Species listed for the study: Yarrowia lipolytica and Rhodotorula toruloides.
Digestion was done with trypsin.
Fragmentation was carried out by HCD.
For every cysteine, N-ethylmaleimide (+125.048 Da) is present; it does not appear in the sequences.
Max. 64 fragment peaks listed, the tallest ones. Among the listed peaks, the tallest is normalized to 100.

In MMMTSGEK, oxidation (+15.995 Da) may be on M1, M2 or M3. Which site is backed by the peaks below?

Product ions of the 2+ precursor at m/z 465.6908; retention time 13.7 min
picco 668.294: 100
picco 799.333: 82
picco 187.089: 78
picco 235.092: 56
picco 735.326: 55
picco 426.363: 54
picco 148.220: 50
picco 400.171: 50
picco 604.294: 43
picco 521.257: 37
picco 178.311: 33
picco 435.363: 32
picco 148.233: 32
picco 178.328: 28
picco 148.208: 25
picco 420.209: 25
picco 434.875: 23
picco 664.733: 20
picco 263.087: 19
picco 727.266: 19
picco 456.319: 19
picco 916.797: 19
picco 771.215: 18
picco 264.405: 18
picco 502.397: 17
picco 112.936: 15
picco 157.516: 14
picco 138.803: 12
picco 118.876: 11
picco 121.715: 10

Site: M3. Peptide: MMM(+15.99)TSGEK. It is M3, and not M2, that fits b2+ at 263.087 and y6+ at 668.294. ion(s): y7++ at 400.171, y6+ at 668.294 and y7+ at 799.333 | fits: M3 | does not fit: M1.

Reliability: 0.95
Fragment matches:
a2+	235.092
b2+	263.087
y7++	400.171
y4+	420.209
y5+	521.257
y6-CH4SO+	604.294
y6+	668.294
y7+	799.333